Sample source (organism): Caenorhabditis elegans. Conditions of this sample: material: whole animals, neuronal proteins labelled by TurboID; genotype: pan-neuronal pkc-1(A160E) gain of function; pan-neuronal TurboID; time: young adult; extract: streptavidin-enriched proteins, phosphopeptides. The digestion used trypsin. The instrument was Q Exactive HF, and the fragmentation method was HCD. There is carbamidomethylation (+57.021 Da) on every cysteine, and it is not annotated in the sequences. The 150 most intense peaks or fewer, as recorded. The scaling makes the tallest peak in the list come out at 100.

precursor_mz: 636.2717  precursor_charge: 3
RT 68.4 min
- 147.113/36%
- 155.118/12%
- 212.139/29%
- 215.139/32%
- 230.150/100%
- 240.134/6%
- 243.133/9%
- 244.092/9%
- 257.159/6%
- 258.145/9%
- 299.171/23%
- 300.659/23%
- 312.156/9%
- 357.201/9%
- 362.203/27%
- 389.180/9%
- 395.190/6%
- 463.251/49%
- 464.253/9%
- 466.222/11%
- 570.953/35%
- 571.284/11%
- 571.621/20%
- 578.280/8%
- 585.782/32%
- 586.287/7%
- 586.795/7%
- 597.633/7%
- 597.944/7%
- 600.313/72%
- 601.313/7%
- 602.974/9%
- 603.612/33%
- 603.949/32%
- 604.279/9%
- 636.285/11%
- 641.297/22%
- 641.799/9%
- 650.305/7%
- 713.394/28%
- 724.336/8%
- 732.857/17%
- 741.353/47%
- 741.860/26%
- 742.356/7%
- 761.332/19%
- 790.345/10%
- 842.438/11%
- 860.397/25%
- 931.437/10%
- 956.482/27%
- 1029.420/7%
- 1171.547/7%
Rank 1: TKS[Phospho]IET[Phospho]MNEIHTSQK (highly likely)
Calculated mass: 1905.7945 Da
Intensity explained: 63%
Bond coverage: 8 of 14
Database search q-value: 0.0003
Protein match: AIP3 domain-containing protein (C14F11.4, B3WFT8)
Residues: 333-347
Precursor neutral mass: 1905.793 Da
Order not fixed by the main ion series: T1-K2, S3-M7, S13-Q14
Peak identities: y1 (147.11), b2-H2O (212.14), int(IE-CO) (215.14), b2 (230.15), int(IE) (243.13), int(NE) (244.09), y2-H2O (257.16), y2-NH3 (258.15), b3-H3PO4 (299.17), y5 2+ (300.66), y6 2+ (357.20), y3 (362.20), y4 (463.25), y4 M+1 (464.25), y10-H3PO4 2+ (585.78), y10-H3PO4 2+ M+1 (586.29), y5 (600.31), y5 M+1 (601.31), p-H3PO4 3+ (603.61), p-H3PO4 3+ M+1 (603.95), p-H3PO4 3+ M+2 (604.28), y11-H3PO4 2+ (650.31), y6 (713.39), y13-H3PO4 2+ (790.35), y7 (842.44), y8 (956.48)